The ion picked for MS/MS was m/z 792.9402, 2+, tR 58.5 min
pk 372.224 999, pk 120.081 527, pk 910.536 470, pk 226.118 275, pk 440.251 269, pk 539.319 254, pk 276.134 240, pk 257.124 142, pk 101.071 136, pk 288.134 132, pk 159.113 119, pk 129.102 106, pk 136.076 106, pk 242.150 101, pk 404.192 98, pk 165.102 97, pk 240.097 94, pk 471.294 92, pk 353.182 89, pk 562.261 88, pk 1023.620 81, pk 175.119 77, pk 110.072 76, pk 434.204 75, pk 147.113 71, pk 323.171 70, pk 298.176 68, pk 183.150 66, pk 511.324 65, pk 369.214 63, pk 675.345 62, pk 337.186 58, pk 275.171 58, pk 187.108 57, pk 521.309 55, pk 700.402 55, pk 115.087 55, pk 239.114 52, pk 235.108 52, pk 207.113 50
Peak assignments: 147.113 -> y1 +K, 275.171 -> y2 +Q, 372.224 -> y3 +P, 471.294 -> y4 +V, 700.402 -> y7 +SAA, 910.536 -> y9 +PL, 1023.620 -> y10 +L, 434.204 -> b4, 562.261 -> b5 +Q, 675.345 -> b6 +L, 129.102 -> y1-H2O, 288.134 -> b3-H2O, 207.113 -> int(SF-CO), 226.118 -> int(PQ), 235.108 -> int(SF), 242.150 -> int(QL), 257.124 -> int(QQ), 276.134 -> int(FQ), 298.176 -> int(PLS), 369.214 -> int(PLSA), 404.192 -> int(FQQ), 440.251 -> int(PLSAA), 539.319 -> int(PLSAAV), 101.071 -> imm Q, 120.081 -> imm F
Ranked matches:
* ASFQQLPLSAAVPQK - 99%
Modified residues: none
Precursor error: -0.8 ppm
Intensity explained: 80%
Bonds covered: 8 of 14
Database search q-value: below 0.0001
Source protein: Transient receptor potential cation channel protein painless (pain, Q9W0Y6)
Protein positions: 825-839
Species: Drosophila melanogaster
Order taken from the database: A1-Q4, P7-L8, S9-A11

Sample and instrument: Sample from Drosophila melanogaster. For digestion, trypsin was used. Tandem mass spectra were obtained on Q Exactive by means of HCD fragmentation.